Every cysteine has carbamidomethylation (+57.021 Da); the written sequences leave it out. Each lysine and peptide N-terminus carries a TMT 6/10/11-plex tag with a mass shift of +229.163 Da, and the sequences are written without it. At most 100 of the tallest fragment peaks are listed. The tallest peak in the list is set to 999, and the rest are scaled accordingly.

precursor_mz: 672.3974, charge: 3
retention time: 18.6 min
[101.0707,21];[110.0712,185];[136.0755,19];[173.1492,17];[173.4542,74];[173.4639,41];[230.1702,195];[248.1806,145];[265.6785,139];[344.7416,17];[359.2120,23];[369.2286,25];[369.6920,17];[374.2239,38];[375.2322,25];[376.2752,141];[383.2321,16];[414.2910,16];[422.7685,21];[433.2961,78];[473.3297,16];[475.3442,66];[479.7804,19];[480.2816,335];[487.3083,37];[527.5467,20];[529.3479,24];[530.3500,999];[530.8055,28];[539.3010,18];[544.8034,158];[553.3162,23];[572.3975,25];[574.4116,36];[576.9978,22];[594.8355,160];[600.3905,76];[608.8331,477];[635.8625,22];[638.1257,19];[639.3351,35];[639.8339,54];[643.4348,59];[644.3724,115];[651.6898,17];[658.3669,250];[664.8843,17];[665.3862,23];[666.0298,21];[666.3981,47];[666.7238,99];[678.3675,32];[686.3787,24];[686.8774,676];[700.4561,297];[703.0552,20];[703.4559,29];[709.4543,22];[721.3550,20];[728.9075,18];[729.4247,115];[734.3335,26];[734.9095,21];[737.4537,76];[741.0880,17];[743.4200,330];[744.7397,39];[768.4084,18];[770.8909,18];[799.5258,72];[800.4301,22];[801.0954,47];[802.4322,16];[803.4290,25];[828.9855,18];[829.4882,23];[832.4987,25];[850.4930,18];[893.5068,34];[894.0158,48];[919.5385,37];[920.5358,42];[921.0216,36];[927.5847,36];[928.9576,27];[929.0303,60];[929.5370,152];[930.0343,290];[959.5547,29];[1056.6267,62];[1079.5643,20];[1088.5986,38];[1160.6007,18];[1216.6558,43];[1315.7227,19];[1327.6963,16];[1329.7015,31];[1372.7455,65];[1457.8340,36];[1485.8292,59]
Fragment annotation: y3 530.3500, b8 2+ 686.8774, b6 2+ 608.8331, b4 2+ 480.2816, b9 2+ 743.4200, y5 700.4561, b7 2+ 658.3669, intact tag 230.1702, b5 2+ 544.8034, y1 376.2752, y3 2+ 265.6785, prec-NH3 3+ 666.7238, y2 433.2961, y6 799.5258, b8 1372.7455, y8 1056.6267, y4 643.4348, b9 1485.8292, prec-H2O 3+ 666.3981, b6 1216.6558, b5 1088.5986, y7 927.5847, a9 1457.8340, b8-NH3 2+ 678.3675, b4 959.5547, b1 359.2120, y11 2+ M+1 829.4882, b3 2+ 422.7685, immonium Q 101.0707, b9-NH3 2+ 734.9095, b7 1315.7227, y11 2+ 828.9855
Ranked matches: {"EKQDEQVGLPGK": 0.99}
Molecular formula: C80[13C]12H154N19[15N]3O27
Calculated mass: 2014.1667 Da
Cleavages seen: 10 of 11
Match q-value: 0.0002
Protein: DNA topoisomerase 2-alpha (TOP2A, P11388)
Protein's organism: Homo sapiens
Measured neutral mass: 2014.170 Da
Order taken from the database: K2-Q3

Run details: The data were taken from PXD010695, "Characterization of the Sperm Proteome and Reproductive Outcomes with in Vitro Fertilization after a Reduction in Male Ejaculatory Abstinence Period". The sample originates from Homo sapiens. Experimental condition: material: sperm from semen; clinical group: normal. The digestion used trypsin. Which instrument and fragmentation? Orbitrap Fusion and HCD.